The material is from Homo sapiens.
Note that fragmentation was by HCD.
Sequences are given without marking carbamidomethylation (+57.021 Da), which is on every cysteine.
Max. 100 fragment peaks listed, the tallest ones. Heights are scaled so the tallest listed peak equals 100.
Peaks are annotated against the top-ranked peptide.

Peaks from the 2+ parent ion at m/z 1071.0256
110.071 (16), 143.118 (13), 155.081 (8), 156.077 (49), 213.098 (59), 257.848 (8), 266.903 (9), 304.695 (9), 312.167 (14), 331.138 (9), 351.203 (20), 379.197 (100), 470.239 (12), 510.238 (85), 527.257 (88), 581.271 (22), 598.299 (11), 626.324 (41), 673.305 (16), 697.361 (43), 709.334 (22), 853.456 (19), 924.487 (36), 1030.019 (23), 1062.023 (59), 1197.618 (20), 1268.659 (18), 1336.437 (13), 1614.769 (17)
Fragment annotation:
156.077  y1
213.098  y2
312.167  y3
470.239  y5
626.324  y7
697.361  y8
853.456  y10
924.487  y11
1197.618  y14
1268.659  y15
527.257  b5
598.299  b6
1614.769  b17
379.197  b4-17
510.238  b5-17
581.271  b6-17
709.334  b7-17
1062.023  p-18^2
155.081  int. PG
110.071  imm H
Best hit: QPGLMAQM[Oxidation]ATTAAGVAVGSAVGH
Match confidence: confident, 99%
Modifications: oxidation on M8 | Error: -1.8 ppm | Matched intensity: 86% | Cleavages seen: 13 of 22 | Observed mass: 2140.037 Da | Order not fixed by the main ion series: Q1-M5, Q7-M8, T10-A12, G14-V15, S19-A20